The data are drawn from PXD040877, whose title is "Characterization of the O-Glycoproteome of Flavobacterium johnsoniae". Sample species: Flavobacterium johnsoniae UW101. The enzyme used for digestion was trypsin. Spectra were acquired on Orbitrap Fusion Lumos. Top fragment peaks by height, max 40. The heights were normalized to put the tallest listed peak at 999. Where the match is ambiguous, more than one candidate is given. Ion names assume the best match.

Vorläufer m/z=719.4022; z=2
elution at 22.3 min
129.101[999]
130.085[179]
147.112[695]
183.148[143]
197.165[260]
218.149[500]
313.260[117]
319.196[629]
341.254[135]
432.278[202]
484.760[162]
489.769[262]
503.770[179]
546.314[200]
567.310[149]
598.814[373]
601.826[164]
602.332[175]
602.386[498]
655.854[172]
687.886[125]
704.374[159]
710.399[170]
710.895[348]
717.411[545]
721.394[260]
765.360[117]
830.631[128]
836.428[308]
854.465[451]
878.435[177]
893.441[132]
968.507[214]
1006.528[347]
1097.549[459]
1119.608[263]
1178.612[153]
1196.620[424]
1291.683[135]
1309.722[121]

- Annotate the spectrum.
    129.101 y_1-18
  147.112 y_1
  319.196 y_3
  717.411 y_7
  218.149 y_2
  602.386 y_6
  1097.549 y_10
  854.465 y_8
  1196.620 y_11
  598.814 y_11^2
  710.895 prec-17^2
  1006.528 b_9
  836.428 b_7
  1119.608 b_10
  721.394 b_6
  968.507 y_9
  432.278 y_4
  503.770 b_9^2
  130.085 y_1-17
  602.332 b_11-18^2 M+1
  710.399 prec-18^2
  601.826 b_11-18^2
  484.760 y_9^2
  704.374 b_6-17
  1178.612 y_11-18
  567.310 b_5-17
  1291.683 b_12
  341.254 b_3
  893.441 b_8
  1309.722 y_12
  313.260 a_3

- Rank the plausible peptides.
  #1 KIVENHN[+0.9840]GIITAK, very high, 99%

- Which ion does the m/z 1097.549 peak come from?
  The signal at m/z 1097.549 corresponds to y_10, namely the last 10 residues (ENHNGIITAK), charge 1+.

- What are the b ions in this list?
  b3, b6, b7, b8, b9, b10 and b12.

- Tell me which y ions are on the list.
  y1, y2, y3, y4, y6, y7, y8, y9, y10, y11 and y12.